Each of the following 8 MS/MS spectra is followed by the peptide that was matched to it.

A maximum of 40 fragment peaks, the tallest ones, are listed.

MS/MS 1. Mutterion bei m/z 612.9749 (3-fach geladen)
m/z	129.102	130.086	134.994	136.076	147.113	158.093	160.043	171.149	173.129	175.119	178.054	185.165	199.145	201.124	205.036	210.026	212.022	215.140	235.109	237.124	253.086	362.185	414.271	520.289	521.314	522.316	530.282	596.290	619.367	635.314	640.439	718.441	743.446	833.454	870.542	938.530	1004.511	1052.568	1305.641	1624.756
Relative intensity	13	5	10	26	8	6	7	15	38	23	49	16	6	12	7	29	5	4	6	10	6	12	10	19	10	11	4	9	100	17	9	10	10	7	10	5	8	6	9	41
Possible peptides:
* VIGFDSVDDESKVDRR, probability 90%
Molecular formula: C77H125N23O29
Precursor neutral mass: 1835.903 Da
Order not fixed by the main ion series: V1-I2, G3-D5, S6-D8, D9-R15
Matched peaks:
158.09,y1-NH3
175.12,y1
185.17,a2
1004.51,y8
1305.64,y11
1624.76,y14

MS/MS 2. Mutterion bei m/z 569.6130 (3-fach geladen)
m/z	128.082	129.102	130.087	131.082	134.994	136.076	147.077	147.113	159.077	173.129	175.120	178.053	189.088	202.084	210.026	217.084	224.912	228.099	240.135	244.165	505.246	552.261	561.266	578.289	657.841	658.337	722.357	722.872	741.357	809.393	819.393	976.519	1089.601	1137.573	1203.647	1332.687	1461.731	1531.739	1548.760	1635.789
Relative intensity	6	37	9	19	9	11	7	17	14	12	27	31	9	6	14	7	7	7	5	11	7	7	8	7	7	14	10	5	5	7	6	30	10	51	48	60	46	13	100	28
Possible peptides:
* ASSEENISEAEKTRR, probability 99%
Molecular formula: C67H115N23O29
Precursor neutral mass: 1705.817 Da
Order not fixed by the main ion series: S8-R14
Matched peaks:
131.08,a2
159.08,b2
175.12,y1
189.09,int(SE-CO)
217.08,int(SE)
228.10,b3-H2O
657.84,y11-H2O 2+
658.34,y11-NH3 2+
722.36,y12-H2O 2+
809.39,y14-H2O 2+
976.52,y8
1089.60,y9
1203.65,y10
1332.69,y11
1461.73,y12
1531.74,y13-NH3
1548.76,y13
1635.79,y14

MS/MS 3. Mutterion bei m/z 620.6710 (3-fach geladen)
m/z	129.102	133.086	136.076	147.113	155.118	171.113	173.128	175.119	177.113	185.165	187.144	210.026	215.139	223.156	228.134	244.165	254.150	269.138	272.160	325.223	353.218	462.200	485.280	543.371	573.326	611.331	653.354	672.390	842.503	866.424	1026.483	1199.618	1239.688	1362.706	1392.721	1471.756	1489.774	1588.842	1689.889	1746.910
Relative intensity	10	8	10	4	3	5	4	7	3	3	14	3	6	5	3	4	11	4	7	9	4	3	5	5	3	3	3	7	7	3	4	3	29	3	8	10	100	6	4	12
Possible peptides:
* LGTVPSNYVSSPDLVRR, probability 99%
Molecular formula: C81H134N24O26
Precursor neutral mass: 1858.991 Da
Order not fixed by the main ion series: N7-D13, L14-R16
Matched peaks:
136.08,imm Y
171.11,b2
175.12,y1
244.17,a3
254.15,b3-H2O
272.16,b3
353.22,b4-H2O
462.20,int(PSNY)
543.37,y4
653.35,y11 2+
1392.72,y12
1471.76,y13-H2O
1489.77,y13
1588.84,y14
1689.89,y15
1746.91,y16

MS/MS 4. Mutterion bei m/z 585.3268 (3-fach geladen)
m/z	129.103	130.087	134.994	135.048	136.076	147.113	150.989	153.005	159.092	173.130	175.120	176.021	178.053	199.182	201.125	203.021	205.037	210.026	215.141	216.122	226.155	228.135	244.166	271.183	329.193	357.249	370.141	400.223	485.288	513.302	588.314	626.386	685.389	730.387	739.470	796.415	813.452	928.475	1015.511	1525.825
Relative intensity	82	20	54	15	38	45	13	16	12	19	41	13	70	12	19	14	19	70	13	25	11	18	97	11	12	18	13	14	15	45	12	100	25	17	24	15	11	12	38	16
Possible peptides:
* KAAELILSDQDNVLPK, probability 99%
Molecular formula: C77H132N20O26
Precursor neutral mass: 1752.959 Da
Order not fixed by the main ion series: K1-E4, D11-V13
Matched peaks:
129.10,y1-H2O
130.09,y1-NH3
147.11,y1
173.13,int(LS-CO)
201.13,int(LS)
226.16,y2-H2O
244.17,y2
357.25,y3
400.22,b4
513.30,b5
626.39,b6
685.39,y6
739.47,b7
796.42,y7-NH3
813.45,y7
928.48,y8
1015.51,y9

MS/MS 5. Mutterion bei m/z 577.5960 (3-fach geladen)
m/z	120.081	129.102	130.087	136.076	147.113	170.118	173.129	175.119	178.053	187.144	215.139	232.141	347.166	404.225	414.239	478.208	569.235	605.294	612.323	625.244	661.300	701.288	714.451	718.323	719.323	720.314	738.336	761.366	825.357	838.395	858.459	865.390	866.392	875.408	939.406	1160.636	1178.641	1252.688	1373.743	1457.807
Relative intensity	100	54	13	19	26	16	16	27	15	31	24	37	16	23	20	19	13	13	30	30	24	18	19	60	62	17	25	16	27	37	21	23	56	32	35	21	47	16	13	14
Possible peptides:
* RGGYGNGGFFGGNNGGSR, probability 90%
Molecular formula: C72H103N27O24
Precursor neutral mass: 1729.766 Da
Order not fixed by the main ion series: R1-G8, G12-S17
Matched peaks:
120.08,imm F
136.08,imm Y
175.12,y1
661.30,y7
718.32,y8
719.32,b8
838.40,a9
865.39,y9
866.39,b9

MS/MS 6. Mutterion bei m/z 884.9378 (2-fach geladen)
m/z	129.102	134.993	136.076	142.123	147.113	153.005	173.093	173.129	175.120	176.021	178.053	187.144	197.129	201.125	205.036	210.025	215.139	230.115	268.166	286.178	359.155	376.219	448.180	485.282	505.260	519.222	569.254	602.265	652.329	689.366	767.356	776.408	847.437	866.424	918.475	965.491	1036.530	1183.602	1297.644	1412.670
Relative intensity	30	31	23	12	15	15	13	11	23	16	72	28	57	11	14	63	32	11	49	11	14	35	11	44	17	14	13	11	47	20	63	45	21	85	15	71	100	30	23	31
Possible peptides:
* ITAADNFAVVDFETQK, probability 99%
Molecular formula: C79H121N19O27
Precursor neutral mass: 1767.861 Da
Order not fixed by the main ion series: I1-T2, T14-Q15
Matched peaks:
129.10,y1-H2O
147.11,y1
173.09,int(TA)
187.14,a2
197.13,b2-H2O
215.14,b2
230.12,int(TQ)
268.17,b3-H2O
286.18,b3
359.16,int(ETQ)
376.22,y3
448.18,int(ADNF)
505.26,y4
569.25,b6-NH3
652.33,y5
767.36,y6
866.42,y7
965.49,y8
1036.53,y9
1183.60,y10
1297.64,y11
1412.67,y12

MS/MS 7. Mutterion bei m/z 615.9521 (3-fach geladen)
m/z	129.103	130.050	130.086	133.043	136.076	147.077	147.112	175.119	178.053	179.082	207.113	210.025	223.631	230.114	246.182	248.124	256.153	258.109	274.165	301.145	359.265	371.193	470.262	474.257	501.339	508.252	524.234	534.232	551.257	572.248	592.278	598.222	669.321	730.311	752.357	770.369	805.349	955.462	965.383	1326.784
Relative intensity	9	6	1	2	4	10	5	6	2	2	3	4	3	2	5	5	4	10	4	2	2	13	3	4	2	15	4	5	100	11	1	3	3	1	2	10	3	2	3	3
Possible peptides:
* KPENAETPSQTSQEATQ, probability 90%
Molecular formula: C74H120N22O33
Precursor neutral mass: 1844.834 Da
Order not fixed by the main ion series: K1-E6, P8-T11, S12-A15
Matched peaks:
130.05,y1-NH3
147.08,y1
230.11,y2-H2O
248.12,y2
592.28,b11 2+
669.32,b6
752.36,b7-H2O
770.37,b7

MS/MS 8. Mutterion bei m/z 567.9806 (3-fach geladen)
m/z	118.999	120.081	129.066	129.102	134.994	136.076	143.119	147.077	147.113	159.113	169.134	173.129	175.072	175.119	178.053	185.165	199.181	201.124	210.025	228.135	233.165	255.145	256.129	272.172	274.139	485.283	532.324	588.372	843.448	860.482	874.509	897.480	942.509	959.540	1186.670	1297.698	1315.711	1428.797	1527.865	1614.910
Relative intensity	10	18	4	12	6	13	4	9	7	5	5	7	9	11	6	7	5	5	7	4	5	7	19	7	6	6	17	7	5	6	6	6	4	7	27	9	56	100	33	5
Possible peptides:
* SSVLENIVGRDFLPR, probability 99%
Molecular formula: C75H124N22O23
Precursor neutral mass: 1700.920 Da
Order not fixed by the main ion series: N6-I7, G9-D11, F12-L13
Matched peaks:
120.08,imm F
147.08,a2
175.07,b2
175.12,y1
228.14,int(NI)
255.15,y2-NH3
256.13,b3-H2O
272.17,y2
274.14,b3
532.32,y4
843.45,y7-NH3
860.48,y7
942.51,y8-NH3
959.54,y8
1186.67,y10
1297.70,y11-H2O
1315.71,y11
1428.80,y12
1527.87,y13
1614.91,y14

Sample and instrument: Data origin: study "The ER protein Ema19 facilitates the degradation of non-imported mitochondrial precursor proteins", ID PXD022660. Species in the dataset: Chlamydomonas reinhardtii and Saccharomyces cerevisiae. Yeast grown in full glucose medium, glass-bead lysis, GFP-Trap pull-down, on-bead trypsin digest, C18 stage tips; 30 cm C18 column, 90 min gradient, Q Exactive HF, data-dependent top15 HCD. Protease: trypsin. Acquisition instrument: Q Exactive HF. Processing: isotope clusters collapsed and converted to charge 1; other peaks left as measured.